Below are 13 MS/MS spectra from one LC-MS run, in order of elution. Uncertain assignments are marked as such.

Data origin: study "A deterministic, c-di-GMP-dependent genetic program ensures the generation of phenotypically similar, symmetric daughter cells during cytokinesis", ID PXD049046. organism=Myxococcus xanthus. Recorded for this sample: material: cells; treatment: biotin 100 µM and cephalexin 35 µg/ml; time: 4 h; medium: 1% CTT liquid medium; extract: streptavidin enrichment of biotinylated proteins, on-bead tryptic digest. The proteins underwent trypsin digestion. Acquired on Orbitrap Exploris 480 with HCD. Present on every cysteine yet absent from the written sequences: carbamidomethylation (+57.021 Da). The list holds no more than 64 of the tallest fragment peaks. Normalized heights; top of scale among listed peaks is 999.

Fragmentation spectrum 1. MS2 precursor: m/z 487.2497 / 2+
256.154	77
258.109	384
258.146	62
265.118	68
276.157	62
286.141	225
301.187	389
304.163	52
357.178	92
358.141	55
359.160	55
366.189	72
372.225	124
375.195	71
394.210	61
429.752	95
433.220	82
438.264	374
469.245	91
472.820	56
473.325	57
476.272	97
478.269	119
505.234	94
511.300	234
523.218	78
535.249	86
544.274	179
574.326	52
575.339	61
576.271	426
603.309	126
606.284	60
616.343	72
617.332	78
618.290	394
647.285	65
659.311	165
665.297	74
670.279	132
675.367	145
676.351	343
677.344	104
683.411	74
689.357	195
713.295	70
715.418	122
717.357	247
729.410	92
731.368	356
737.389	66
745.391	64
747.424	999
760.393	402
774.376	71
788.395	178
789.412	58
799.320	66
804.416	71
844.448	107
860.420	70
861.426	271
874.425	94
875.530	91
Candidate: VGDELSPTR (uncertain) or LEQDLAER (outside chance)
Peaks accounted for for the first candidate:
874.43,y8

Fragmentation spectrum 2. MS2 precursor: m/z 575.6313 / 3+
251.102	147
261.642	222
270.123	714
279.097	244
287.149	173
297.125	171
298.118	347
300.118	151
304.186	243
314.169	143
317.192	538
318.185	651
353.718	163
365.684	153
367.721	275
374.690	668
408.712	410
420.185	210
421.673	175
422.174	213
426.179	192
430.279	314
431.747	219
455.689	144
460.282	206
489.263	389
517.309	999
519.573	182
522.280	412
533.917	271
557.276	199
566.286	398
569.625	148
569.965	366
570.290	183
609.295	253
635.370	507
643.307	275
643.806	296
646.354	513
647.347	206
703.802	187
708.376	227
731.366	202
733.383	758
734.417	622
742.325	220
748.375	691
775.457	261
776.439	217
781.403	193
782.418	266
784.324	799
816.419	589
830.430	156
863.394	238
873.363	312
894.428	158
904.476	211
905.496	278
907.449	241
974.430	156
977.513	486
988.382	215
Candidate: VRHELVQDPEHHTK (probable)
Backbone bonds with an ion: 5 of 13; Source protein: DNA gyrase subunit B (gyrB, Q1DFM8); Location: 658-671; Taxon: Myxococcus xanthus
Peaks accounted for:
261.64,b4++
318.19,b5++
365.68,y6-H2O++
367.72,b6++
374.69,y6++
431.75,b7++
489.26,b8++
522.28,b4
569.63,p-H2O+++
569.97,p-NH3+++
635.37,b5
734.42,b6
748.38,y6
863.39,y7
974.43,y8-NH3
977.51,b8

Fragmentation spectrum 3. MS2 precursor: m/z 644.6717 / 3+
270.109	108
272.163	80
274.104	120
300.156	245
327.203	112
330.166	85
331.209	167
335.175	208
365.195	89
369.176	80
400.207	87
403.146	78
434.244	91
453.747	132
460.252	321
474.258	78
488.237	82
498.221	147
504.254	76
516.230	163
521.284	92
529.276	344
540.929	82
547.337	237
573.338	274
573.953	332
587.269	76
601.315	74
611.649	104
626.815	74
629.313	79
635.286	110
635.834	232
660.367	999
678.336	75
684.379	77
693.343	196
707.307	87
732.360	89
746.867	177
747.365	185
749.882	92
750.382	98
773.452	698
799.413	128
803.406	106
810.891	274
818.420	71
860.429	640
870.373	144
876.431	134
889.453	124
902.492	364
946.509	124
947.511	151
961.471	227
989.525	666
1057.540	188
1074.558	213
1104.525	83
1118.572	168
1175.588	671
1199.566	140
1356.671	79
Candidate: VIVGAHGVAAEEDHLVMGK (secure)
Backbone bonds with an ion: 11 of 18
Peaks accounted for:
335.18,y3
400.21,y7++
434.24,y4
540.93,y16+++
547.34,y5
573.95,y17+++
611.65,y18+++
678.34,y13++
684.38,y6
693.34,b14++
746.87,y14++
747.37,y14++ M+1
749.88,b15++
750.38,b15++ M+1
799.41,y7
810.89,y16++
860.43,y17++
1199.57,y11
Looks chimeric with: IGESELSIEVGR (2+), giving b3 300.16, y3 331.21, y4 460.25, b5 516.23, y5 573.34, b6 629.31, y6 660.37, y7 773.45, y8 902.49, y9 989.53, b10 1057.54, y10 1118.57, y11 1175.59

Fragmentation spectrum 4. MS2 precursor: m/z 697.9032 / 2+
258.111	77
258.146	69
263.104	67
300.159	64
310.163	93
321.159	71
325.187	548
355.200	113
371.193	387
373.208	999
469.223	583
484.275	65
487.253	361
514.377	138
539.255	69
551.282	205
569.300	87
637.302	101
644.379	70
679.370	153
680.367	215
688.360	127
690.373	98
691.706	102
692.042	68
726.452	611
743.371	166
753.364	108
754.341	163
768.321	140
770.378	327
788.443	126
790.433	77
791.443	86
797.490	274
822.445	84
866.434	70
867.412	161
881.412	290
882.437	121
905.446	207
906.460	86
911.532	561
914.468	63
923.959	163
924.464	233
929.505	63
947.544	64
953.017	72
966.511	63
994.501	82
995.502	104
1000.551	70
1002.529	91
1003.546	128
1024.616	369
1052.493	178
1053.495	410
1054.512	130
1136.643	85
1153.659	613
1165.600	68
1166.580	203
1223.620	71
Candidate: LQELNAPDIIIR (secure)
Backbone bonds with an ion: 6 of 11; Source protein: DNA-directed RNA polymerase subunit beta' (rpoC, Q1D7U2); Location: 283-294; Taxon: Myxococcus xanthus
Peaks accounted for:
371.19,b3
484.28,b4
514.38,y4
726.45,y6
797.49,y7
911.53,y8
1024.62,y9
1153.66,y10

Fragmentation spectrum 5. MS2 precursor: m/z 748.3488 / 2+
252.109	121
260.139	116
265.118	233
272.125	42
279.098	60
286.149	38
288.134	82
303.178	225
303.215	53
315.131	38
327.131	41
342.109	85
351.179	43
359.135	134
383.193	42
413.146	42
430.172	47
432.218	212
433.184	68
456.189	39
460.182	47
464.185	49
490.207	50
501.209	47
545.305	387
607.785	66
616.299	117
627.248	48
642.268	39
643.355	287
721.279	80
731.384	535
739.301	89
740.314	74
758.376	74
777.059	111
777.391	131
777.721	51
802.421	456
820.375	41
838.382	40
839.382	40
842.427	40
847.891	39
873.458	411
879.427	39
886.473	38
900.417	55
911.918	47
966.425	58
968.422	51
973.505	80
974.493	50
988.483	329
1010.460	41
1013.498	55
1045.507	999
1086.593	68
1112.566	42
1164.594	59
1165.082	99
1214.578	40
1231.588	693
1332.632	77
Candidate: YTWGDAAWLEQR (secure)
Backbone bonds with an ion: 10 of 11; Source protein: 1,4-alpha-glucan branching enzyme GlgB (glgB, Q1D654); Location: 229-240; Taxon: Myxococcus xanthus
Peaks accounted for:
260.14,internal TW-CO
265.12,b2
286.15,y2-NH3
288.13,internal TW
303.18,y2
315.13,internal GDAA
359.14,internal WGD
430.17,internal WGDA
432.22,y3
433.18,b3-H2O
460.18,internal TWGD
490.21,b4-H2O
545.31,y4
607.79,y10-NH3++
616.30,y10++
731.38,y5
802.42,y6
873.46,y7
988.48,y8
1045.51,y9
1231.59,y10
1332.63,y11

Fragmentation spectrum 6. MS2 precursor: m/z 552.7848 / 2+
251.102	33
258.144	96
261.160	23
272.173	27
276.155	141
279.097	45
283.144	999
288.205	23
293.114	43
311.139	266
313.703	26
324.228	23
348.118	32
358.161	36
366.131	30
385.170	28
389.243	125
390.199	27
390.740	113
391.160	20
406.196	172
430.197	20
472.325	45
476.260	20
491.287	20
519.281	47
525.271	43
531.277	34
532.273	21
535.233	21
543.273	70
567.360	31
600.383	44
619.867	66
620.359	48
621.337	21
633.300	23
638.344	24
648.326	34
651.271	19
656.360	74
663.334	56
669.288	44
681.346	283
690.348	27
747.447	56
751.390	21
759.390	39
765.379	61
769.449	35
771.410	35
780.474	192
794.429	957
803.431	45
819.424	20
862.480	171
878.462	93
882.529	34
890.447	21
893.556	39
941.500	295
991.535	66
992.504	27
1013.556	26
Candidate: YFLEYLEK (secure)
Backbone bonds with an ion: 5 of 7
Peaks accounted for:
258.14,y2-H2O
261.16,internal FL
276.16,y2
283.14,a2
293.11,internal EY
311.14,b2
389.24,y3
406.20,internal LEY
519.28,internal LEYL
663.33,y5-H2O
681.35,y5
794.43,y6
941.50,y7

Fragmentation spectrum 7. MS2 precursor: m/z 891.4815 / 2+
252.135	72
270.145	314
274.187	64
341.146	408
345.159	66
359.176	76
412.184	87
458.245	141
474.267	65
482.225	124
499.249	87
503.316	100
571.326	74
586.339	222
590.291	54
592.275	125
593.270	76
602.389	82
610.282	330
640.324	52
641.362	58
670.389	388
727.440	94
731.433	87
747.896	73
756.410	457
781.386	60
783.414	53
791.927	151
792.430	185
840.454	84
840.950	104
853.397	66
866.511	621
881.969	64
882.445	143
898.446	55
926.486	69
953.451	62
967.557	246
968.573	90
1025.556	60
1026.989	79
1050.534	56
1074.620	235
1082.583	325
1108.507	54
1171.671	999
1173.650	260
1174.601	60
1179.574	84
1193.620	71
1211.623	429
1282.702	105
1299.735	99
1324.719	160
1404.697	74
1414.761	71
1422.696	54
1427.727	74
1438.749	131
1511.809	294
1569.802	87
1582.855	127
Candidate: IVMNLEDTPVPVAEVR (probable)
Backbone bonds with an ion: 10 of 15; Source protein: tRNA nuclease CdiA C-terminal domain-containing protein (MXAN_1899, Q1DB29); Location: 532-547; Taxon: Myxococcus xanthus
Peaks accounted for:
274.19,y2
345.16,internal VMN
359.18,internal MNL
458.25,b4
474.27,y4
571.33,b5
670.39,y6
866.51,y8
967.56,y9
1082.58,y10
1193.62,y11-H2O
1211.62,y11
1324.72,y12
1438.75,y13
1569.80,y14
Looks chimeric with: TPAPDQPPFVEVGSIVK (2+), giving b3 270.15, b5 482.23, y5 503.32, y6 602.39, b6 610.28, y7 731.43, y10 1074.62, y11 1171.67, b11 1179.57, y12 1299.74, y13 1414.76, b14 1422.70, y14 1511.81, y15 1582.86

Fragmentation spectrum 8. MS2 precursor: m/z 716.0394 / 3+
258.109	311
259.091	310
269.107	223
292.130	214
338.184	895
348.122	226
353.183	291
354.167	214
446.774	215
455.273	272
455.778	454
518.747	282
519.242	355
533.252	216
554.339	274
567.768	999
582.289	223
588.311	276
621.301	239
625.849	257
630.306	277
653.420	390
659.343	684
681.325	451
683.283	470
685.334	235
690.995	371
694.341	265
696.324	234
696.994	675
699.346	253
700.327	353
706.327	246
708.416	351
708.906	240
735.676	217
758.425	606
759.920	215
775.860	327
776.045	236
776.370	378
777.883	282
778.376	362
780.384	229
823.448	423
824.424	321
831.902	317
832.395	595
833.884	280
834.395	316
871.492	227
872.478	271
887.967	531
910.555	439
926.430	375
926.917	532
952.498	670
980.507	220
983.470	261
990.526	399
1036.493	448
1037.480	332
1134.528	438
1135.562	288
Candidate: ELEEETGLRVPLVDLDYR (probable)
Backbone bonds with an ion: 8 of 17; Source protein: Octanoyltransferase (lipB, Q9X6X4); Location: 276-293; Taxon: Myxococcus xanthus
Peaks accounted for:
338.18,y2
354.17,b3-H2O
681.33,y5
708.42,y12++
780.38,y6
823.45,y14++
887.97,y15++
952.50,y16++
990.53,y8

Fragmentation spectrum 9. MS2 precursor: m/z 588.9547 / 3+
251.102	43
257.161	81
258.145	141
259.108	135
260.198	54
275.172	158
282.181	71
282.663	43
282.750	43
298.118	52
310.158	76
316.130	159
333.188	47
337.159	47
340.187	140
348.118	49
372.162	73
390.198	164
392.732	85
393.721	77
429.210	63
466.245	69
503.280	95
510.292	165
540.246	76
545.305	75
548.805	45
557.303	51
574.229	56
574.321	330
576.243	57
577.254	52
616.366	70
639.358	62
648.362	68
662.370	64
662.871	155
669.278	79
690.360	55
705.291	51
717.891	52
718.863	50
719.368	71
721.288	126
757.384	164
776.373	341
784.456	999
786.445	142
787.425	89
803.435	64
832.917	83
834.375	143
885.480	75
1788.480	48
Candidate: EFEWELM(ox)PLALDQK (secure)
Backbone bonds with an ion: 7 of 13
Peaks accounted for:
257.16,y2-H2O
258.15,y2-NH3
259.11,b2-H2O
275.17,y2
282.18,internal PLA
298.12,internal EW-H2O
316.13,internal EW
390.20,y3
392.73,y7++
466.25,y8++
503.28,y4
510.29,internal PLALD
557.30,y5-NH3
574.23,b4-H2O
574.32,y5
721.29,b5
784.46,y7
834.38,b6

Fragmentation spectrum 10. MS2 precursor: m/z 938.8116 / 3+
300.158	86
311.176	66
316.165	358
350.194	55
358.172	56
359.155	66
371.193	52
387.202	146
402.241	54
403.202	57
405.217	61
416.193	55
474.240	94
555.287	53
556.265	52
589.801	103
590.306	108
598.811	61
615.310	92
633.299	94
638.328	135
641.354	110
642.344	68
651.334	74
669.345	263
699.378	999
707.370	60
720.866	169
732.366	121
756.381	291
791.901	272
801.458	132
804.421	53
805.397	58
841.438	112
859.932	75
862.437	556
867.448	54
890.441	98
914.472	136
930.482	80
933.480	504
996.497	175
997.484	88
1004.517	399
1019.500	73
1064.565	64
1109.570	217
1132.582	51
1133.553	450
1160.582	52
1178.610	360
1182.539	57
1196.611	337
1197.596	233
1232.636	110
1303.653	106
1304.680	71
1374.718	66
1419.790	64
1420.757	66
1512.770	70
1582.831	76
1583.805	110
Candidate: IPEESLPTELSPFAAVEAAYPAELNR (secure)
Backbone bonds with an ion: 15 of 25
Peaks accounted for:
300.16,internal AVE
316.17,internal PFA
350.19,y6++
371.19,internal AAVE
387.20,internal PFAA
402.24,y3
556.27,b5
641.35,a6
651.33,b6-H2O
669.35,b6
699.38,y6
862.44,y7
867.45,b8
933.48,y8
996.50,b9
1004.52,y9
1109.57,b10
1133.55,y10
1178.61,b11-H2O
1196.61,b11
1232.64,y11
1303.65,y12
1374.72,y13
1582.83,b15

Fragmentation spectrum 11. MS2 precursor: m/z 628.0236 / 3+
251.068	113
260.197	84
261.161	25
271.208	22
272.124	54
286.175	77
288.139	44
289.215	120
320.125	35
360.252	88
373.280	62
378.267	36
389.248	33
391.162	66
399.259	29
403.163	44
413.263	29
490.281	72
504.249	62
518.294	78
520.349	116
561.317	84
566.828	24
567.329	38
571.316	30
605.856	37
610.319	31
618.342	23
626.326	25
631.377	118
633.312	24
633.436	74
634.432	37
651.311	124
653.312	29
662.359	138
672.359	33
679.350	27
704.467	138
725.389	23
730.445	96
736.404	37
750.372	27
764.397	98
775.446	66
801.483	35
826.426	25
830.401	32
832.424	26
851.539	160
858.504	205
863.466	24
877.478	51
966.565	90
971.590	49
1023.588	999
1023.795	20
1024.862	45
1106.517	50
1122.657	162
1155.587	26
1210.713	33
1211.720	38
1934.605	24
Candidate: SVVLSGEPAALGAVLETLR (secure)
Backbone bonds with an ion: 10 of 18; Source protein: Polyketide synthase (MXAN_4527, Q1D3S8); Location: 2530-2548; Taxon: Myxococcus xanthus
Peaks accounted for:
286.18,b3
389.25,y3
399.26,b4
518.29,y4
605.86,y12++
631.38,y5
672.36,b7
730.45,y6
801.48,y7
858.50,y8
971.59,y9
1210.71,y12
1211.72,y12 M+1
Looks chimeric with: MVGDFAIFLLK (2+), giving y2 260.20, b3 288.14, y3 373.28, b4 403.16, y4 520.35, y5 633.44, y6 704.47, y7 851.54, y8 966.57, y9 1023.59, y10 1122.66

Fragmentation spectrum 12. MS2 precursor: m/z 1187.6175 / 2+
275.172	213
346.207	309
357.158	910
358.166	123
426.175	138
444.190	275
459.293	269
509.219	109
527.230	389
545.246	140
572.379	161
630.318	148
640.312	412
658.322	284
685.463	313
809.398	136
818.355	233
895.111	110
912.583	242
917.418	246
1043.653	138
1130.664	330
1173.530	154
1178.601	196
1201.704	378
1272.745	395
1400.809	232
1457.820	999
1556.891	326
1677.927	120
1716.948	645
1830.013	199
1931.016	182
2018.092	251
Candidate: CPVSTICVGQAASMGAVLLLAGAK (secure)
Backbone bonds with an ion: 16 of 23; Source protein: ATP-dependent Clp protease proteolytic subunit 2 (clpP2, Q9X5N0); Location: 88-111; Taxon: Myxococcus xanthus
Peaks accounted for:
275.17,y3
346.21,y4
357.16,b3
426.18,b4-H2O
444.19,b4
459.29,y5
527.23,b5-H2O
545.25,b5
572.38,y6
640.31,b6-H2O
658.32,b6
685.46,y7
818.36,b7
912.58,y10
917.42,b8
1130.66,y12
1173.53,b11
1178.60,p-H2O++
1201.70,y13
1272.75,y14
1400.81,y15
1457.82,y16
1556.89,y17
1830.01,y19
1931.02,y20
2018.09,y21

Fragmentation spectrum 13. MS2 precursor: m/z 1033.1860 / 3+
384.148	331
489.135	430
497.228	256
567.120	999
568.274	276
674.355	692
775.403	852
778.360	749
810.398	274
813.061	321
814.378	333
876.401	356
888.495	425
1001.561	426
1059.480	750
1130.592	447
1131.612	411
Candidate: LPENVEMVM(ox)PGDNIAIEVELITPVAMEK (outside chance) or LPENVEM(ox)VMPGDNIAIEVELITPVAMEK (outside chance)
Peaks accounted for for the first candidate:
384.15,internal PGDN
568.27,internal PGDNIA
674.36,y6
775.40,y7
888.50,y8
1001.56,y9
1059.48,b9
1130.59,y10